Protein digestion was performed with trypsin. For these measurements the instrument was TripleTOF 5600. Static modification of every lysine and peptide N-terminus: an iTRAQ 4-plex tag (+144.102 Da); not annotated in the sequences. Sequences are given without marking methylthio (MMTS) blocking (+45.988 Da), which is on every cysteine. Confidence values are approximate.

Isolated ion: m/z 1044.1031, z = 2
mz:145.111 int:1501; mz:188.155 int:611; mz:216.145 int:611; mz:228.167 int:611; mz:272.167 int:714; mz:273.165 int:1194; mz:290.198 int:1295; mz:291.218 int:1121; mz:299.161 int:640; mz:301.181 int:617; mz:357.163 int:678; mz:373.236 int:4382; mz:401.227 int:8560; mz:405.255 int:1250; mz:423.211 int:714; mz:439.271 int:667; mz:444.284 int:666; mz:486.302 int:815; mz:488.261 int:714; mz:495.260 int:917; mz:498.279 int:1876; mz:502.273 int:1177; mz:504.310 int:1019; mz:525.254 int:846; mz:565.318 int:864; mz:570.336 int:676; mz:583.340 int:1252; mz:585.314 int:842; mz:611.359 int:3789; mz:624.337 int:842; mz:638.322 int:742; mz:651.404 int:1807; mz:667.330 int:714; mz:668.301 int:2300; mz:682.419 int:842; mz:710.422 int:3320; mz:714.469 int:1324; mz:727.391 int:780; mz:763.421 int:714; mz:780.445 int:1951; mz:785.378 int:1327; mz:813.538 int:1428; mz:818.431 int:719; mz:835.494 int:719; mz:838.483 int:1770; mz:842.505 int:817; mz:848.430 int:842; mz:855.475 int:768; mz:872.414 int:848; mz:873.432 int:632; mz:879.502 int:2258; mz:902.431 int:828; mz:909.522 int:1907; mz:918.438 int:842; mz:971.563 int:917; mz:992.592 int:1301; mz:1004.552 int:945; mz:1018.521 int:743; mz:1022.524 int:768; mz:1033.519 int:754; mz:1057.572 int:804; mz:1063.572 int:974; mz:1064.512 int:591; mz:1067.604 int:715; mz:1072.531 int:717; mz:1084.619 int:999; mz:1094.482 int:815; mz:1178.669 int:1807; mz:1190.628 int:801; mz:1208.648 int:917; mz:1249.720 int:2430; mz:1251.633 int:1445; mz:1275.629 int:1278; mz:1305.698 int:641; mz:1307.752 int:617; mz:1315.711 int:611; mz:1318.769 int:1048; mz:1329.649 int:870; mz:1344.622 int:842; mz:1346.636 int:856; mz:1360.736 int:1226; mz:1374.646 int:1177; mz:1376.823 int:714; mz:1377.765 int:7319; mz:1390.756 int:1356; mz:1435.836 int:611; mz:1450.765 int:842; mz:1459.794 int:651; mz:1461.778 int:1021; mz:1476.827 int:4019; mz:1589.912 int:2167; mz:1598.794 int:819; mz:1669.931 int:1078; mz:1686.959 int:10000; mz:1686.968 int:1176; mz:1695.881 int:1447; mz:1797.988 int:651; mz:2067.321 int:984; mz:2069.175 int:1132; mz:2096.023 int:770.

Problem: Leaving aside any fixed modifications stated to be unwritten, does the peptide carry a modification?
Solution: Negative.

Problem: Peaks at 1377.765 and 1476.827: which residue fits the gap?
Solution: It works out to 99.062, which fits valine (V) (residue mass 99.068).

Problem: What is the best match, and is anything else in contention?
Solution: AGQPLVQAWIVEFGKR
Estimated probability: 99%

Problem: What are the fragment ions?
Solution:
  216.145 b1
  273.165 b2
  373.236 a3
  401.227 b3
  498.279 b4
  611.359 b5
  651.404 y4
  710.422 b6
  763.421 y5-NH3
  780.445 y5
  838.483 b7
  879.502 y6
  909.522 b8
  992.592 y7
  1178.669 y8
  1249.720 y9
  1307.752 b11
  1360.736 y10-NH3
  1377.765 y10
  1459.794 y11-NH3
  1476.827 y11
  1589.912 y12
  1669.931 y13-NH3
  1686.968 y13
  1797.988 y14-NH3